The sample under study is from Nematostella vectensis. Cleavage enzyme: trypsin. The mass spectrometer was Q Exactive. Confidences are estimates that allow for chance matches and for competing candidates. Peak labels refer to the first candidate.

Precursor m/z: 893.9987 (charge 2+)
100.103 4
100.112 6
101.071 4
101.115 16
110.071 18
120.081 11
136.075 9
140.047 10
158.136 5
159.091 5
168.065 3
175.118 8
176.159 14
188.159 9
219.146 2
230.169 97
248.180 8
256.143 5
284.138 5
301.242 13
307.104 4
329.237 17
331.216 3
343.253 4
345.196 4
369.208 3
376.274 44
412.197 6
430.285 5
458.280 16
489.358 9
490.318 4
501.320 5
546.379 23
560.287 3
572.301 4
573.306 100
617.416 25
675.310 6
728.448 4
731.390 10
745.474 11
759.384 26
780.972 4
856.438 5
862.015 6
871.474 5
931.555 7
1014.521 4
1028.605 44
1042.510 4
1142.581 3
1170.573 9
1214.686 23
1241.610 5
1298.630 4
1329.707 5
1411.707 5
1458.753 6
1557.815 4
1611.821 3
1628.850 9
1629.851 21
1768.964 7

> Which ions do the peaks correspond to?
mz,ion
376.274,y1
489.358,y2
546.379,y3
617.416,y4
745.474,y5
931.555,y6
1028.605,y7
1214.686,y8
1329.707,y9
1458.753,y10
329.237,b1
458.280,b2
573.306,b3
759.384,b4
856.438,b5
1042.510,b6
1170.573,b7
1241.610,b8
1298.630,b9
1411.707,b10
728.448,y5-17
301.242,a1
430.285,a2
731.390,a4
1014.521,a6
1142.581,a7
256.143,internal WP-28
284.138,internal WP
412.197,internal PWQ
101.071,Imm-Q
159.091,Imm-W
230.169,intact tag

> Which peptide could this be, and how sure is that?
(tmt)-VEDWPWQAGLK(tmt)
Match confidence: 0.99

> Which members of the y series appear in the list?
y1, y2, y3, y4, y5, y6, y7, y8, y9 and y10.

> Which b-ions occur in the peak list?
b1, b2, b3, b4, b5, b6, b7, b8, b9 and b10.

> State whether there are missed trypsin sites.
Missed sites: 0.